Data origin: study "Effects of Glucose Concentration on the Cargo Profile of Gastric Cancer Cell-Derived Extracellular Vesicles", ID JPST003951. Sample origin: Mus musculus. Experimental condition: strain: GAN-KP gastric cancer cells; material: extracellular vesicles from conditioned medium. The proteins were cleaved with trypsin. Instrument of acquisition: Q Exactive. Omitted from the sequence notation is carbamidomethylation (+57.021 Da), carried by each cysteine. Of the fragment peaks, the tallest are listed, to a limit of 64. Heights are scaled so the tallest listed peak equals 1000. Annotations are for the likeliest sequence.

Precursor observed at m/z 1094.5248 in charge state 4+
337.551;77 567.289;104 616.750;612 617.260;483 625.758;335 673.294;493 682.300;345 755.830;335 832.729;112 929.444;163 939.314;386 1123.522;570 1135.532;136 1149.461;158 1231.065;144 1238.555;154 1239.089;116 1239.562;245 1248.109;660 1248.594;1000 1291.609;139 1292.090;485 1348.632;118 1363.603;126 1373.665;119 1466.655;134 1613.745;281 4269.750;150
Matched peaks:
ion	m/z
y4+	567.29
y7+ +TFN	929.44
y9+ +GH	1123.52
y10+ +D	1238.56
y12+ +LD	1466.66
y13+ +F	1613.75
y20++	1135.53
y23++ +SPQ	1291.61
b8+	939.31
b10+ +PI	1149.46
b11++ +T	625.76
b12+ +L	1363.60
b12++	682.30
b13++ +F	755.83
y22-H2O++	1239.09
y22-NH3++	1239.56
b11-H2O++	616.75
b12-H2O++	673.29
Potential peptides:
- SSDCMKDDPITLFVALSPQGTAQGELFLDDGHTFNYQTR - good, 90%
Mods: only the fixed ones; Formula: C190H288N50O65S2; Intensity explained: 59%; Bonds covered: 13 of 38; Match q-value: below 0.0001; Source protein: Neutral alpha-glucosidase AB (Ganab, Q8BHN3); Residues: 819-857